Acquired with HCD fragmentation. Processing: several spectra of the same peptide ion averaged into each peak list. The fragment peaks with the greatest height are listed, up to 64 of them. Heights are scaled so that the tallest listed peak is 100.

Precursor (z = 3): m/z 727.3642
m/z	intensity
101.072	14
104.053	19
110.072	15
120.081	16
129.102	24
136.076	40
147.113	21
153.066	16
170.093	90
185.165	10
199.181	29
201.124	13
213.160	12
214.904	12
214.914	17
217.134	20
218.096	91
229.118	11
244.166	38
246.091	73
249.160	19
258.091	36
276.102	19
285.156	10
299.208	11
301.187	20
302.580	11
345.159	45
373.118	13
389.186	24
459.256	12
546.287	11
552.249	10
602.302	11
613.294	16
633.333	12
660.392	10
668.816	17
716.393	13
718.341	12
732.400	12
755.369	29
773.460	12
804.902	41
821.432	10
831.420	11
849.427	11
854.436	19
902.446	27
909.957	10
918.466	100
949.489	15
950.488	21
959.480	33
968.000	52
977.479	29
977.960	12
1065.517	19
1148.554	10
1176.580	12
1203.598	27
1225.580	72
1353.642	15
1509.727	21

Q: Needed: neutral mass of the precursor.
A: 2179.071 Da, where the mass equals 3 times (m/z − 1.00728).

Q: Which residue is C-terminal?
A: Lysine, i.e. K.

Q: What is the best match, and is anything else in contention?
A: NMVGAVVGVQPFGGEGLSGTGPK plus a sodium ion in place of a proton (+21.982 Da), site not determined
Reliability: very high

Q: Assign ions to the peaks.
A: Imm-Q 101.072, Imm-M 104.053, Imm-F 120.081, y_1-H2O 129.102, y_1 147.113, int LS 201.124, a_2 218.096, y_2 244.166, b_2 246.091, int GVQ 285.156, y_3 301.187, b_3 345.159, y_5 459.256, y_6 546.287, y_13^2+ 613.294, y_14-NH3^2+ 668.816, y_8 716.393, y_15-NH3^2+ 718.341, y_16^2+ 755.369, y_17^2+ 804.902, y_18^2+ 854.436, y_20-NH3^2+ 909.957, y_20^2+ 918.466, y_21-NH3^2+ 959.480, y_21^2+ 968.000, y_13 1225.580, y_14 1353.642, y_16 1509.727

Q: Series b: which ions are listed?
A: b2 and b3.

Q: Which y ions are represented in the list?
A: y1, y2, y3, y5, y6, y8, y13, y14, y16, y17, y18, y20 and y21.

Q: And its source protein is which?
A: Bifunctional protein PutA (putA, P09546), residues 1077 to 1099.

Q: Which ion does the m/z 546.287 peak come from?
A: m/z 546.287 is identified as y_6, representing the last 6 residues (SGTGPK), charge 1+.